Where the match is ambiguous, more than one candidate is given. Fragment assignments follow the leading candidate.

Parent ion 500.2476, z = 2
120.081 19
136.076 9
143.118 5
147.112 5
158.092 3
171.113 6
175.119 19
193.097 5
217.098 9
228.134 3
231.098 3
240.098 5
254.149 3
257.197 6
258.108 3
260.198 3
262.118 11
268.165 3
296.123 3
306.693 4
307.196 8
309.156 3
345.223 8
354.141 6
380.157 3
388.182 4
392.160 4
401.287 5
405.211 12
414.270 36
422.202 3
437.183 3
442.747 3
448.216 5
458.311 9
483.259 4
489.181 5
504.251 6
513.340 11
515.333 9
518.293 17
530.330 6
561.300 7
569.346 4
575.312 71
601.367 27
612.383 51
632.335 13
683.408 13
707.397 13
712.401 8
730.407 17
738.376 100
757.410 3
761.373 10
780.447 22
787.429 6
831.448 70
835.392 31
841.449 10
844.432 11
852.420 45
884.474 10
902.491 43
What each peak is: {"175.119": "y1+", "405.211": "y3+", "518.293": "y4+", "575.312": "y5+", "738.376": "y6+", "852.420": "y7+", "262.118": "b2+", "158.092": "y1-NH3+", "388.182": "y3-NH3+", "835.392": "y7-NH3+", "448.216": "int. NYGI", "120.081": "imm. F", "136.076": "imm. Y"}
Ranked matches:
- FNYGITER (0.99)
Formula: C45H66N12O14 | Calculated monoisotopic mass: 998.4821 Da | Precursor error: -1.5 ppm | Backbone bonds with an ion: 6 of 7 | Organism: Chlamydomonas reinhardtii | Residues the ladder does not order: T6-E7

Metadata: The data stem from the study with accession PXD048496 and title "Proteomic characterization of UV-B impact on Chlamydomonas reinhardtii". Species of origin: Chlamydomonas reinhardtii. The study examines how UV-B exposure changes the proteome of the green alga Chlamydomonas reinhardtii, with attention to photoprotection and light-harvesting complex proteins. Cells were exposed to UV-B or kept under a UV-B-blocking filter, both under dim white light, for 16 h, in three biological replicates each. Recorded for this sample: material: cells, membrane-enriched pellet; treatment: control (UV-B blocked); time: 16 h; medium: High Salt Medium. For digestion, trypsin was used. Data acquired on Q Exactive HF.